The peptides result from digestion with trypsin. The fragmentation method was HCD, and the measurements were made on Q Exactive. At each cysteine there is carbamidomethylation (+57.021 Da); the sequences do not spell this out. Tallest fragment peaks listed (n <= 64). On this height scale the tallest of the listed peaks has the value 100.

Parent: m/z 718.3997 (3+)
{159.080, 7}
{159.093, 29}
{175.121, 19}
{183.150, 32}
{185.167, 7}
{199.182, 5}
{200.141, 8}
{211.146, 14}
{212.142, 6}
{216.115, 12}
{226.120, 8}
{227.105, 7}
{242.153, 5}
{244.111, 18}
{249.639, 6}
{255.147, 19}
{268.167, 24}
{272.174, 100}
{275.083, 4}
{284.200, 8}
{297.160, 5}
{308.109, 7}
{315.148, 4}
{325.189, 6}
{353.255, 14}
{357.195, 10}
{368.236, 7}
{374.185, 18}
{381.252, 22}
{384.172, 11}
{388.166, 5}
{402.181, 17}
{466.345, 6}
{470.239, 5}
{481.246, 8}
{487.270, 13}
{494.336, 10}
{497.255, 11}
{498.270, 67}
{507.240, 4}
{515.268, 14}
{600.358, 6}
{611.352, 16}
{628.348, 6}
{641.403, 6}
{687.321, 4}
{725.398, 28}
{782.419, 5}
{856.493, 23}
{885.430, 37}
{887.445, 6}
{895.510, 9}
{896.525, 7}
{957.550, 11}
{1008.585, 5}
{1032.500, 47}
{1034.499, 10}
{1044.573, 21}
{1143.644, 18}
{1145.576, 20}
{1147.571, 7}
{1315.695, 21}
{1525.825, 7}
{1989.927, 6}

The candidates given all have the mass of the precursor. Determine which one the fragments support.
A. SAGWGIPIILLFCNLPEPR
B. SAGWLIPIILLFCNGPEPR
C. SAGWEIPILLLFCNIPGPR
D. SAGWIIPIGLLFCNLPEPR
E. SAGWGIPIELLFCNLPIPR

Choice D (SAGWIIPIGLLFCNLPEPR). b and y ions that find a matching peak: 13 for A, 10 for B, 3 for C, 16 for D and 4 for E.

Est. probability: 99%
Peak identities: y2 = 272.17 | y4 = 498.27 | y8 = 1032.50 | y7 = 885.43 | internal IP-CO = 183.15 | immonium W = 159.09 | b7 = 725.40 | internal PIG = 268.17 | internal IPIG = 381.25 | y11 = 1315.70 | y9 = 1145.58 | y2-NH3 = 255.15 | y1 = 175.12 | a4 = 374.19 | internal GW = 244.11 | b4 = 402.18 | y5 = 611.35 | b5 = 515.27 | internal IP = 211.15 | a5 = 487.27 | internal GW-CO = 216.12 | b5-H2O = 497.26 | b4-H2O = 384.17 | internal GWI = 357.20 | internal PIGLL = 494.34 | b9 = 895.51 | internal IGL = 284.20 | y4-NH3 = 481.25 | y13 = 1525.83 | internal PE = 227.11 | internal FC = 308.11 | b2 = 159.08 | internal PIGLLF = 641.40 | y4^2 = 249.64 | b6 = 628.35 | a6 = 600.36 | internal NLP = 325.19 | b10 = 1008.59 | internal CNL = 388.17 | internal AGW = 315.15 | internal CN = 275.08